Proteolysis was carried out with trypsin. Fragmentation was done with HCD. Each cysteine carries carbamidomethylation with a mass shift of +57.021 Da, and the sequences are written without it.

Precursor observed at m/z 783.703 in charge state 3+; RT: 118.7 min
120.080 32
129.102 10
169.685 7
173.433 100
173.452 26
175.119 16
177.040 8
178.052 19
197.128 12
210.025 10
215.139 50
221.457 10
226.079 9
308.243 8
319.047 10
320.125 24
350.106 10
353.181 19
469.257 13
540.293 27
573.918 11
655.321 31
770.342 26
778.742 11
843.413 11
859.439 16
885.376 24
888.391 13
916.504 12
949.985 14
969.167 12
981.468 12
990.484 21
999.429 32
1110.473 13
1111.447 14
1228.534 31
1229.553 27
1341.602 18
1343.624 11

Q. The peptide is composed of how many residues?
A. Its length is 19 residues.

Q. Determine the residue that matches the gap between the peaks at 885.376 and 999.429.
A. The difference is 114.053, which corresponds to asparagine (N), residue mass 114.043.

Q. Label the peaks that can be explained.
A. 175.119 is y1 +R, 469.257 is y3 +FF, 540.293 is y4 +A, 655.321 is y5 +D, 770.342 is y6 +D, 885.376 is y7 +D, 999.429 is y8 +N, 1228.534 is y10 +TQ, 1341.602 is y11 +I, 353.181 is b3-18, 859.439 is b7-18, 990.484 is b8-18, 215.139 is a2, 120.080 is immonium F

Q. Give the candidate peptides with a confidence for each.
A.
1) EIQQLQHMITQNDDDAFFR (confidence 0.99)